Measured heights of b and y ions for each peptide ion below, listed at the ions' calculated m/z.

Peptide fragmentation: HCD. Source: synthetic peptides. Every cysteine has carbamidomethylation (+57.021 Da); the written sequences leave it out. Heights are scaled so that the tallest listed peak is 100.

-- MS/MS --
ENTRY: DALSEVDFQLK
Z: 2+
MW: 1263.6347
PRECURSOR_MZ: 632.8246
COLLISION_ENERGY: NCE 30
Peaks
m/z 1078.58 | I 14 | label y9;
m/z 965.49 | I 100 | label y8;
m/z 878.46 | I 36 | label y7;
m/z 749.42 | I 48 | label y6;
m/z 650.35 | I 31 | label y5;
m/z 615.30 | I 8 | label b6;
m/z 535.32 | I 24 | label y4;
m/z 483.25 | I 5 | label y8²⁺;
m/z 388.26 | I 8 | label y3;
m/z 387.19 | I 10 | label b4;
m/z 300.16 | I 31 | label b3;
m/z 260.20 | I 14 | label y2;
m/z 187.07 | I 65 | label b2;
m/z 147.11 | I 40 | label y1

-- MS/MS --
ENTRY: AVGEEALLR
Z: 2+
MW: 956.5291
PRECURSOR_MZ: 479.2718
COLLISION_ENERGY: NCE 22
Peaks
m/z 886.50 | I 1 | label y8;
m/z 787.43 | I 100 | label y7;
m/z 783.42 | I 1 | label b8;
m/z 730.41 | I 5 | label y6;
m/z 670.34 | I 1 | label b7;
m/z 601.37 | I 15 | label y5;
m/z 557.26 | I 1 | label b6;
m/z 486.22 | I 2 | label b5;
m/z 472.32 | I 8 | label y4;
m/z 443.75 | I 8 | label y8²⁺;
m/z 401.29 | I 4 | label y3;
m/z 394.22 | I 3 | label y7²⁺;
m/z 365.71 | I 1 | label y6²⁺;
m/z 357.18 | I 4 | label b4;
m/z 301.19 | I 1 | label y5²⁺;
m/z 288.20 | I 3 | label y2;
m/z 228.13 | I 4 | label b3;
m/z 175.12 | I 2 | label y1;
m/z 171.11 | I 36 | label b2

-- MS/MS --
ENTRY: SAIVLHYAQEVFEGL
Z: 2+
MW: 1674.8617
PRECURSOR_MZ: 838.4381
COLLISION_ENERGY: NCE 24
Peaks
m/z 1544.77 | I 2 | label b14;
m/z 1487.75 | I 5 | label b13;
m/z 1404.72 | I 1 | label y12;
m/z 1358.71 | I 32 | label b12;
m/z 1305.65 | I 2 | label y11;
m/z 1211.64 | I 100 | label b11;
m/z 1192.56 | I 2 | label y10;
m/z 1112.57 | I 51 | label b10;
m/z 983.53 | I 17 | label b9;
m/z 892.44 | I 1 | label y8;
m/z 855.47 | I 15 | label b8;
m/z 821.40 | I 3 | label y7;
m/z 784.44 | I 8 | label b7;
m/z 772.89 | I 11 | label b14²⁺;
m/z 759.40 | I 1 | label y13²⁺;
m/z 744.38 | I 14 | label b13²⁺;
m/z 693.35 | I 5 | label y6;
m/z 679.86 | I 20 | label b12²⁺;
m/z 606.32 | I 58 | label b11²⁺;
m/z 564.30 | I 9 | label y5;
m/z 556.79 | I 74 | label b10²⁺;
m/z 492.27 | I 4 | label b9²⁺;
m/z 484.31 | I 3 | label b5;
m/z 465.23 | I 53 | label y4;
m/z 371.23 | I 5 | label b4;
m/z 318.17 | I 27 | label y3;
m/z 272.16 | I 8 | label b3;
m/z 189.12 | I 12 | label y2;
m/z 159.08 | I 2 | label b2;
m/z 132.10 | I 11 | label y1

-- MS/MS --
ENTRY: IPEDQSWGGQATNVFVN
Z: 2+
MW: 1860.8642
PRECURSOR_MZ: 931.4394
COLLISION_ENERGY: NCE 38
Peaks
m/z 1169.52 | I 22 | label b11;
m/z 1098.49 | I 48 | label b10;
m/z 970.43 | I 33 | label b9;
m/z 913.41 | I 43 | label b8;
m/z 856.38 | I 55 | label b7;
m/z 670.30 | I 58 | label b6;
m/z 583.27 | I 44 | label b5;
m/z 455.21 | I 27 | label b4;
m/z 232.13 | I 59 | label y2;
m/z 211.14 | I 46 | label b2;
m/z 133.06 | I 100 | label y1

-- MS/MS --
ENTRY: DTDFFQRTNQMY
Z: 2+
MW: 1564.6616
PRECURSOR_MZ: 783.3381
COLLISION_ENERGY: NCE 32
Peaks
m/z 1253.55 | I 42 | label b10;
m/z 1125.50 | I 28 | label b9;
m/z 1087.50 | I 67 | label y8;
m/z 940.43 | I 58 | label y7;
m/z 910.41 | I 29 | label b7;
m/z 812.37 | I 49 | label y6;
m/z 627.28 | I 48 | label b10²⁺;
m/z 479.18 | I 15 | label b4;
m/z 332.11 | I 100 | label b3;
m/z 313.12 | I 30 | label y2;
m/z 217.08 | I 37 | label b2;
m/z 182.08 | I 45 | label y1

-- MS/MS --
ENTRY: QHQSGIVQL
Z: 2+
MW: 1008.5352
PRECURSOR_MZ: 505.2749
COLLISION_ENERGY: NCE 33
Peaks
m/z 878.45 | I 4 | label b8;
m/z 750.39 | I 39 | label b7;
m/z 651.32 | I 100 | label b6;
m/z 538.24 | I 25 | label b5;
m/z 481.22 | I 3 | label b4;
m/z 394.18 | I 12 | label b3;
m/z 375.70 | I 3 | label b7²⁺;
m/z 359.23 | I 3 | label y3;
m/z 326.16 | I 5 | label b6²⁺;
m/z 269.62 | I 1 | label b5²⁺;
m/z 266.12 | I 17 | label b2;
m/z 260.16 | I 19 | label y2;
m/z 132.10 | I 18 | label y1

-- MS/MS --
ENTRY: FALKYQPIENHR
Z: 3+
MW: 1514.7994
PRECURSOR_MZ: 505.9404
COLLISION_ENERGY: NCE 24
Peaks
m/z 1056.52 | I 6 | label y8;
m/z 961.55 | I 2 | label b8;
m/z 893.46 | I 4 | label y7;
m/z 848.47 | I 1 | label b7;
m/z 765.40 | I 51 | label y6;
m/z 751.41 | I 55 | label b6;
m/z 684.87 | I 52 | label y11²⁺;
m/z 671.35 | I 1 | label b11²⁺;
m/z 668.35 | I 17 | label y5;
m/z 649.35 | I 95 | label y10²⁺;
m/z 623.36 | I 4 | label b5;
m/z 592.81 | I 24 | label y9²⁺;
m/z 555.26 | I 100 | label y4;
m/z 528.76 | I 9 | label y8²⁺;
m/z 481.28 | I 4 | label b8²⁺;
m/z 460.29 | I 1 | label b4;
m/z 426.22 | I 21 | label y3;
m/z 424.74 | I 29 | label b7²⁺;
m/z 383.20 | I 51 | label y6²⁺;
m/z 376.21 | I 17 | label b6²⁺;
m/z 332.20 | I 4 | label b3;
m/z 312.18 | I 4 | label b5²⁺;
m/z 312.18 | I 4 | label y2;
m/z 278.14 | I 6 | label y4²⁺;
m/z 219.11 | I 34 | label b2;
m/z 213.61 | I 3 | label y3²⁺;
m/z 175.12 | I 6 | label y1;
m/z 156.59 | I 1 | label y2²⁺

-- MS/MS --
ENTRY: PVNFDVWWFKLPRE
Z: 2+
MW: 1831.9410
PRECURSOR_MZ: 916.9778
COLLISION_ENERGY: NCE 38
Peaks
m/z 1636.83 | I 32 | label y12;
m/z 1522.78 | I 30 | label y11;
m/z 1375.72 | I 43 | label y10;
m/z 1260.69 | I 49 | label y9;
m/z 1161.62 | I 100 | label y8;
m/z 975.54 | I 98 | label y7;
m/z 789.46 | I 84 | label y6;
m/z 642.39 | I 39 | label y5;
m/z 573.27 | I 47 | label b5;
m/z 514.30 | I 58 | label y4;
m/z 401.21 | I 70 | label y3;
m/z 311.17 | I 94 | label b3;
m/z 197.13 | I 77 | label b2;
m/z 148.06 | I 30 | label y1

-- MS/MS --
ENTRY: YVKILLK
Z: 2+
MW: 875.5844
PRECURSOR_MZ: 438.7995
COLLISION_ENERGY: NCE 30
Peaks
m/z 730.49 | I 8 | label b6;
m/z 713.53 | I 24 | label y6;
m/z 617.40 | I 12 | label b5;
m/z 614.46 | I 100 | label y5;
m/z 504.32 | I 9 | label b4;
m/z 486.36 | I 20 | label y4;
m/z 391.23 | I 4 | label b3;
m/z 373.28 | I 11 | label y3;
m/z 357.27 | I 8 | label y6²⁺;
m/z 307.73 | I 9 | label y5²⁺;
m/z 263.14 | I 25 | label b2;
m/z 260.20 | I 14 | label y2;
m/z 147.11 | I 50 | label y1

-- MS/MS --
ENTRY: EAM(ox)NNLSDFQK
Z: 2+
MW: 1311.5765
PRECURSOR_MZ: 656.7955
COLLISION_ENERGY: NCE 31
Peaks
m/z 1112.50 | I 8 | label y9;
m/z 965.47 | I 50 | label y8;
m/z 851.43 | I 32 | label y7;
m/z 737.38 | I 52 | label y6;
m/z 689.29 | I 2 | label b6;
m/z 624.30 | I 100 | label y5;
m/z 592.27 | I 3 | label y10²⁺;
m/z 576.21 | I 2 | label b5;
m/z 556.76 | I 6 | label y9²⁺;
m/z 537.27 | I 34 | label y4;
m/z 462.17 | I 1 | label b4;
m/z 422.24 | I 42 | label y3;
m/z 348.12 | I 11 | label b3;
m/z 275.17 | I 22 | label y2;
m/z 201.09 | I 8 | label b2;
m/z 147.11 | I 32 | label y1